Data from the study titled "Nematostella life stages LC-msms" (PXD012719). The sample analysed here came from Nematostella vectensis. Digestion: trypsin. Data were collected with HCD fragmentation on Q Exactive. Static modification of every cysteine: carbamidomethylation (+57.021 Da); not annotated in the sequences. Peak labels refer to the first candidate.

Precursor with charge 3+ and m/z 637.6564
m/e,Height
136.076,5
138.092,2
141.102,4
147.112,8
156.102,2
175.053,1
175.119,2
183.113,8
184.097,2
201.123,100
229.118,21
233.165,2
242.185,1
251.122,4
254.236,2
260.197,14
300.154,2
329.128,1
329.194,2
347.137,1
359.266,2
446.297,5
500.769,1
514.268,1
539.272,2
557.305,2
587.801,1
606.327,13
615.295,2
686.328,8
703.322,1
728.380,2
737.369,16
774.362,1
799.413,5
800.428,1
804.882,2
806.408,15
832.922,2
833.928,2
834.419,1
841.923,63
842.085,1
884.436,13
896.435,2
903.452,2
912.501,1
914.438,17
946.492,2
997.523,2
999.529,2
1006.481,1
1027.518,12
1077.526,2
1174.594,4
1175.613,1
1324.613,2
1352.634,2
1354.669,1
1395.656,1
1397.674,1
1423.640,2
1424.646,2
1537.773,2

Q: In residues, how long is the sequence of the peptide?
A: Length: 16 residues.

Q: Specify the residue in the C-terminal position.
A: K, that is, lysine.

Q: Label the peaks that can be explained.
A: y1 147.112, a2 201.123, b2 229.118, y2-H2O 242.185, y2 260.197, b3 300.154, internal-CSV-H2O 329.128, internal-ATR 329.194, internal-CSV 347.137, y3 359.266, y4 446.297, b9^2 514.268, b5 557.305, b10^2 587.801, y5 606.327, y6 737.369, y13^2 806.408, y14-H2O^2 832.922, y14^2 841.923, y7 884.436, b8-H2O 896.435, b8 914.438, y8 997.523, a9 999.529, b9 1027.518, b10 1174.594, y11 1354.669

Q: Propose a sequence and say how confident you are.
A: DLATRPMELFMCSVLK 0.99

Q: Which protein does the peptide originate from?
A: small monomeric GTPase (NEMVEDRAFT_v1g234402, A7RS05), residues 162 to 177.